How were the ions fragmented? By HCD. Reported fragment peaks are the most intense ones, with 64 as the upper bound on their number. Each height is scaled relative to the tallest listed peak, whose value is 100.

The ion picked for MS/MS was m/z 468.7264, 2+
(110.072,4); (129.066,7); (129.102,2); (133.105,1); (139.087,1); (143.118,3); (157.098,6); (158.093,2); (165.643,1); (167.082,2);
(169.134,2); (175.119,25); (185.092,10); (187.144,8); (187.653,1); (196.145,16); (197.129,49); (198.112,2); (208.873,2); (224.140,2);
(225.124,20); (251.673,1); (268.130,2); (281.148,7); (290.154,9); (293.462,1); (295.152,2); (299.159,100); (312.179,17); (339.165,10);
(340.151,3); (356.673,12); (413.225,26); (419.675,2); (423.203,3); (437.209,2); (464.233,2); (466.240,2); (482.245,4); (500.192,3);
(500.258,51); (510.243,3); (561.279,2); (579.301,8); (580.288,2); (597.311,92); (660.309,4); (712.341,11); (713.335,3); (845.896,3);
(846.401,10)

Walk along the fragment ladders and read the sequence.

Given a precursor m/z of 468.7264 and a charge of 2+, the neutral mass equals 935.438 Da.

For the y series, read from the C-terminus and start from water plus a proton (19.018):
y1 175.119: +156.101 = R
y2 312.179: +137.060 = H
y3 413.225: +101.046 = T
y4 500.258: +87.033 = S
y5 597.311: +97.053 = P
y6 712.341: +115.030 = D
From the end of the y ladder to the whole peptide (MH+): 224.10 = possibly H + S

Series: b; read from: N-terminus; start: a proton (1.007):
b? 225.124: +224.117 = a stretch of undetermined residues
b? 340.151: +115.027 = D

Partial sequence: <gap 224.117>DPSTHR.

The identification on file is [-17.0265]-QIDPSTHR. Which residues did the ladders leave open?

Gap 224.117 -> [-17.0265]-QI (224.116)
The peptide's calculated mass is 935.446 Da.

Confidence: very likely
Fragment ions:
m/z 110.07: immonium H
m/z 157.10: int. PS-CO
m/z 158.09: y1-NH3
m/z 167.08: int. PS-H2O
m/z 175.12: y1
m/z 185.09: int. PS
m/z 197.13: a2
m/z 225.12: b2
m/z 290.15: y5-H2O 2+
m/z 295.15: y2-NH3
m/z 299.16: y5 2+
m/z 312.18: y2
m/z 340.15: b3
m/z 356.67: y6 2+
m/z 413.23: y3
m/z 482.25: y4-H2O
m/z 500.26: y4
m/z 579.30: y5-H2O
m/z 580.29: y5-NH3
m/z 597.31: y5
m/z 712.34: y6